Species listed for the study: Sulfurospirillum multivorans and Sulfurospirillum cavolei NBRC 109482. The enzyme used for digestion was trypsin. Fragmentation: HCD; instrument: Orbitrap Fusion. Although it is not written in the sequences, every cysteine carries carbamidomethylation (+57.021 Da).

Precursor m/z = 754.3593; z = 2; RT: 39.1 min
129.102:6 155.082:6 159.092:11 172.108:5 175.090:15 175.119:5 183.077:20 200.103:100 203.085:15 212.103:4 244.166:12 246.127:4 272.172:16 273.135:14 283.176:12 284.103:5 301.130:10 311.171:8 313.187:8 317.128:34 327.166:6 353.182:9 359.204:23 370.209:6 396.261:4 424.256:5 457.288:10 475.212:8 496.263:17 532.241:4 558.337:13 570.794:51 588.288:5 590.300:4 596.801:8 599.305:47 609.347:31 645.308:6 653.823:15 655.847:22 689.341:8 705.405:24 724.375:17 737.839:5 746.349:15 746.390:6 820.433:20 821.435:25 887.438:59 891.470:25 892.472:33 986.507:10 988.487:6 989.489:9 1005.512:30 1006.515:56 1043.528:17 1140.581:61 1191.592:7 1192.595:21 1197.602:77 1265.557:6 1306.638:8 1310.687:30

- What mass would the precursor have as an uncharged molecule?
  A neutral mass of 1506.704 Da follows from (m/z − 1.00728) × 2.

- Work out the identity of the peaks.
  317.128 b3+, 1005.512 y9+, 891.470 y8+, 705.405 y6+, 820.433 y7+, 203.085 b2+, 175.090 a2+, 558.337 y5+, 244.166 y2+, 159.092 imm. W, 457.288 y4+, 1191.592 y10+, 129.102 y1-H2O+, 988.487 y9-NH3+

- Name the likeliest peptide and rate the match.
  MANWNADFTGRPK
Confidence in the match: 0.99